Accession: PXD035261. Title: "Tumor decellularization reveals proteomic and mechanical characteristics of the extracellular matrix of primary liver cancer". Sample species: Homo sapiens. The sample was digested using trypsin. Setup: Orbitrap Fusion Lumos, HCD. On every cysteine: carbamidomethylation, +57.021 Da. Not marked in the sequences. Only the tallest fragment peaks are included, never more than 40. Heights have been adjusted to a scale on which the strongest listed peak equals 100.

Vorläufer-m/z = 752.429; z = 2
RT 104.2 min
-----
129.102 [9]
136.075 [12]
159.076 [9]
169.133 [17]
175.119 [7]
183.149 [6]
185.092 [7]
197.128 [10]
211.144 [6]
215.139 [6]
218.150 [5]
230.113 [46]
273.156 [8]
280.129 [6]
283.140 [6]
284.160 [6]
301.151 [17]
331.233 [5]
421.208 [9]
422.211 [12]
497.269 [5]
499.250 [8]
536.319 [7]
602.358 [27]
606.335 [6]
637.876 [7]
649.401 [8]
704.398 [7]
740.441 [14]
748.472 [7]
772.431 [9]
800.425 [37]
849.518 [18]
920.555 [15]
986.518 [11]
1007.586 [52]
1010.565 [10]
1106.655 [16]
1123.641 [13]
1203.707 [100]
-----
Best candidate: TGAAPVSATVLTFLR
Estimated probability: 99%
Could also be: none found
Share of listed intensity explained: 67%; Bonds covered: 11 of 14; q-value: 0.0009; Species: Homo sapiens; Neutral mass: 1502.843 Da
Peak assignments: 175.119 -> y_1, 536.319 -> y_4, 649.401 -> y_5, 748.472 -> y_6, 849.518 -> y_7, 920.555 -> y_8, 1007.586 -> y_9, 1106.655 -> y_10, 1203.707 -> y_11, 602.358 -> y_11 2+, 637.876 -> y_12 2+, 159.076 -> b_2, 230.113 -> b_3, 301.151 -> b_4, 497.269 -> b_6, 283.140 -> b_4-H2O, 273.156 -> a_4, 169.133 -> int(PV-CO), 197.128 -> int(PV), 215.139 -> int(LT), 284.160 -> int(PVS)